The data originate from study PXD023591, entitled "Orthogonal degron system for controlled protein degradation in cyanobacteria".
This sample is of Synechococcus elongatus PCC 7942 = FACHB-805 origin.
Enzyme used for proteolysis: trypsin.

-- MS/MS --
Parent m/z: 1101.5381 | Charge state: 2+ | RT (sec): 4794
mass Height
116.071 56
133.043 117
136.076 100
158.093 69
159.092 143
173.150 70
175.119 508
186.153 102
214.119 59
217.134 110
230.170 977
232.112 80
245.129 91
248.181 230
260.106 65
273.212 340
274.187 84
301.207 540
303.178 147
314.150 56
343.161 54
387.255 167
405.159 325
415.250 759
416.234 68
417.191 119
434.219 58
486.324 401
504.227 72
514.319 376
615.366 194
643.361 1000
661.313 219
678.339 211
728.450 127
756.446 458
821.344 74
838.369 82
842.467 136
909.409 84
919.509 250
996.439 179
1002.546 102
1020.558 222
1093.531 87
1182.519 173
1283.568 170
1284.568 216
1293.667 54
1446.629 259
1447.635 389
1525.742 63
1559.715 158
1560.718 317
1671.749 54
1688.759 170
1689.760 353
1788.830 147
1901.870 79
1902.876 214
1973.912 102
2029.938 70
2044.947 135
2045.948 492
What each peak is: 175.119 [y1] | 274.187 [y2] | 434.219 [y3] | 678.339 [y5] | 838.369 [y6] | 909.409 [y7] | 996.439 [y8] | 1182.519 [y9] | 1283.568 [y10] | 1446.629 [y11] | 1559.715 [y12] | 1688.759 [y13] | 1901.870 [y15] | 301.207 [b1] | 415.250 [b2] | 514.319 [b3] | 643.361 [b4] | 756.446 [b5] | 919.509 [b6] | 1020.558 [b7] | 1293.667 [b9] | 158.093 [y1-17] | 417.191 [y3-17] | 661.313 [y5-17] | 821.344 [y6-17] | 1002.546 [b7-18] | 273.212 [a1] | 387.255 [a2] | 486.324 [a3] | 615.366 [a4] | 728.450 [a5] | 214.119 [int. NV] | 217.134 [int. PF-28] | 232.112 [int. C(+57.02)V-28] | 245.129 [int. PF] | 260.106 [int. C(+57.02)V] | 343.161 [int. NVE] | 405.159 [int. C(+57.02)PF] | 504.227 [int. PFC(+57.02)V] | 133.043 [imm. C(cam)] | 136.076 [imm. Y] | 159.092 [imm. W] | 230.170 [cleaved tag] | 1284.568 [y10 iso1] | 1447.635 [y11 iso1]
Putative IDs:
1. (+229.16)-ANVEIYTWSAC(+57.02)PFC(+57.02)VR (0.99)
Modified residues: a TMT 6/10/11-plex tag on the N-terminus, carbamidomethylation on C11 and carbamidomethylation on C14
Molecular formula: C96[13C]4H149N24[15N]O27S2
Mass error: +0.7 ppm
Share of listed intensity explained: 78%
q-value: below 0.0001
Taxon: Synechococcus elongatus
Order taken from the database: P12-F13